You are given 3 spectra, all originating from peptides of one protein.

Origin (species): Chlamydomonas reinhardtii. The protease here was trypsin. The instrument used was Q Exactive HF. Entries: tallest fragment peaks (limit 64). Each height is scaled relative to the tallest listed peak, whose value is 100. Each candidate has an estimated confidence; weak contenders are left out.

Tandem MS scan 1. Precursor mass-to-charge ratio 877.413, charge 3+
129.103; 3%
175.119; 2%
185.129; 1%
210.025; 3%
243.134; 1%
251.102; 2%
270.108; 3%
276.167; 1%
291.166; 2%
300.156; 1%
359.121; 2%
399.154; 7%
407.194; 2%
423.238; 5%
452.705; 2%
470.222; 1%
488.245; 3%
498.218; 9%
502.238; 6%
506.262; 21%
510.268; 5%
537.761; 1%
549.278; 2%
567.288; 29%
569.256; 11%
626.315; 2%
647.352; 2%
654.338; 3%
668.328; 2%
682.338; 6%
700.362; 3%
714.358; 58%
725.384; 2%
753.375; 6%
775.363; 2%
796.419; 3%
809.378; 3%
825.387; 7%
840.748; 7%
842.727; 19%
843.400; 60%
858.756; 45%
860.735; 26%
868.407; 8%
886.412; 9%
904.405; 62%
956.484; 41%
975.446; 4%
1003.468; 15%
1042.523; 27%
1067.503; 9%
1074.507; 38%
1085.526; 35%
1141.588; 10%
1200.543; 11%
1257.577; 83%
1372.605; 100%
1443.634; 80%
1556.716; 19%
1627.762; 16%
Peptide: DYKVPGDEVALADGDELEFGSFTR
Certainty: very high, 99%
Close rivals: none close
Explained peaks:
1372.61,y12
1257.58,y11
1443.63,y13
904.41,b8
843.40,y7
714.36,y6
956.48,y8
1074.51,b10
1085.53,y9
567.29,y5
506.26,b4
1556.72,y14
1627.76,y15
1003.47,b9
569.26,internal PGDEVA
1200.54,y10
498.22,internal PGDEV
825.39,y7-H2O
399.15,internal PGDE
502.24,b9++
423.24,y3
510.27,y4
270.11,internal PGD
775.36,b7
452.71,b8++
407.19,b3
175.12,y1
359.12,internal ADGD
549.28,y5-H2O
251.10,a2
185.13,internal AL
537.76,b10++
276.17,y2
300.16,internal EVA
243.13,internal EL

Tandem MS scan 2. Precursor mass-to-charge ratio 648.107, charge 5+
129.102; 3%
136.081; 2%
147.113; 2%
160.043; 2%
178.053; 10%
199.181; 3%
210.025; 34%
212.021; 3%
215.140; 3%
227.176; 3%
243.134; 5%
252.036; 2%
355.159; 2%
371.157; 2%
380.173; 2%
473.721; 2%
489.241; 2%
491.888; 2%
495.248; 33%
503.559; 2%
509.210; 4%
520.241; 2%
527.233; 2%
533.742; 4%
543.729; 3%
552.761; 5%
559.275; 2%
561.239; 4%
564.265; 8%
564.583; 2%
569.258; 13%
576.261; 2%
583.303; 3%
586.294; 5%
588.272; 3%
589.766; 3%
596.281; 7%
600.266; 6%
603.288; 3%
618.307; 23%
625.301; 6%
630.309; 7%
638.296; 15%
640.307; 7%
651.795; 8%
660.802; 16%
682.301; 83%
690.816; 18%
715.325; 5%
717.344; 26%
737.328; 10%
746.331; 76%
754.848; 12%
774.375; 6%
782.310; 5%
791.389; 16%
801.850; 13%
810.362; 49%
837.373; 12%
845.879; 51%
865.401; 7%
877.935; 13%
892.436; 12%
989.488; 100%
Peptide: GQGHETGDQRAPEQQALLESDPTGDSKEQK
Certainty: very high, 99%
Close rivals: none close
Explained peaks:
989.49,y9
682.30,b13++
746.33,b14++
845.88,b16++
810.36,b15++
495.25,y9++
717.34,y13++
660.80,y12++
791.39,y7
801.85,b15-NH3++
569.26,b11++
837.37,b16-NH3++
892.44,y8
737.33,b14-H2O++
651.80,y12-H2O++
596.28,y11++
782.31,b8
243.13,internal LE
552.76,y10++
533.74,b10++
509.21,b5
215.14,internal LE-CO
227.18,internal LL
199.18,internal LL-CO
129.10,y1-H2O
355.16,internal PEQ
147.11,y1
371.16,internal DPTG

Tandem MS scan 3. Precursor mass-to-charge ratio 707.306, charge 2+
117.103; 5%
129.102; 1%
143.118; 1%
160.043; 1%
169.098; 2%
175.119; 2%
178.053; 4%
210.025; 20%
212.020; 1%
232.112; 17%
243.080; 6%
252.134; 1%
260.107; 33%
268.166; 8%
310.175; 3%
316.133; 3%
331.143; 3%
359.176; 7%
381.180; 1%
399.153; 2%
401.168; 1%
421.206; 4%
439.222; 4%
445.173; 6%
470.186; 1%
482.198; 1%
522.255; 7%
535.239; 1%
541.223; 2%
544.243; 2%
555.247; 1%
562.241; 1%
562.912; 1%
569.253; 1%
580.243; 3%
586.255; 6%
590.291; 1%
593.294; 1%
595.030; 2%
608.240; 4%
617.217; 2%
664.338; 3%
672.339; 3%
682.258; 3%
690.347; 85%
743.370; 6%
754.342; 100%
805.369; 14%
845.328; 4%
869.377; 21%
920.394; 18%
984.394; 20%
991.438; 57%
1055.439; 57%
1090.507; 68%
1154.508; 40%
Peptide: VC(+57.02)VADDPAM(+15.99)EYK
Certainty: very high, 99%
Close rivals: none close
Explained peaks:
754.34,y6
690.35,y6-CH4SO
1090.51,y10-CH4SO
1055.44,y9
991.44,y9-CH4SO
1154.51,y10
260.11,b2
869.38,y7
984.39,y8
232.11,a2
805.37,y7-CH4SO
359.18,b3
522.26,y4-CH4SO
586.26,y4
445.17,internal PAM(+15.99)E
608.24,internal PAM(+15.99)EY
439.22,y3
421.21,y3-H2O
316.13,internal PAM(+15.99)
310.18,y2
331.14,internal C(+57.02)VA
169.10,internal PA
399.15,internal ADDP
129.10,y1-H2O
593.29,y5-CH4SO
569.25,y10-NH3++
401.17,internal VADD

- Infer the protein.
  PPM-type phosphatase domain-containing protein (CHLRE_04g212300v5, A0A2K3DTX8).

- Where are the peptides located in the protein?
  GQGHETGDQRAPEQQALLESDPTGDSKEQK (31-60), VCVADDPAMEYK (428-439), DYKVPGDEVALADGDELEFGSFTR (493-516).

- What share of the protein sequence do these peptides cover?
  Covered residues: 66/1080 (6%).